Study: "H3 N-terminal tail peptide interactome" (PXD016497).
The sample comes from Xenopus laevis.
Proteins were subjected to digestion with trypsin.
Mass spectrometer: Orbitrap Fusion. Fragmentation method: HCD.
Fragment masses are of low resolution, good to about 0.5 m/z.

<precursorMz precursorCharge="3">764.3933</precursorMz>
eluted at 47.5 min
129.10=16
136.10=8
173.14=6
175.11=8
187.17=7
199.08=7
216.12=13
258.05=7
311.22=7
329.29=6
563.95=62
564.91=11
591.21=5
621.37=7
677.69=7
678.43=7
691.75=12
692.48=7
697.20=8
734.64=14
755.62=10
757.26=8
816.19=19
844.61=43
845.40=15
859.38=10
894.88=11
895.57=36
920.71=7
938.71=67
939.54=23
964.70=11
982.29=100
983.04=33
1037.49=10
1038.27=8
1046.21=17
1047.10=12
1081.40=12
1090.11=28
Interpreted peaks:
175.11 y1 +R
757.26 y6
563.95 y9²⁺ +VRN
621.37 y10²⁺ +D
677.69 y11²⁺ +I
734.64 y12²⁺ +I
816.19 y13²⁺ +Y
844.61 y14²⁺ +G
894.88 y15²⁺ +T
938.71 y16²⁺ +S
982.29 y17²⁺ +S
1046.21 y18²⁺ +Q
329.29 b3 +LSQ
311.22 b3-H2O
173.14 a2
1037.49 y18-NH3²⁺ or y18-H2O²⁺
136.10 immonium Y
First choice: LSQSSTGYIIDVRNPEEVQR [99%]
Formula: C97H159N29O35; Mass error: +1.2 ppm; Matched intensity: 57%; Observed mass: 2290.158 Da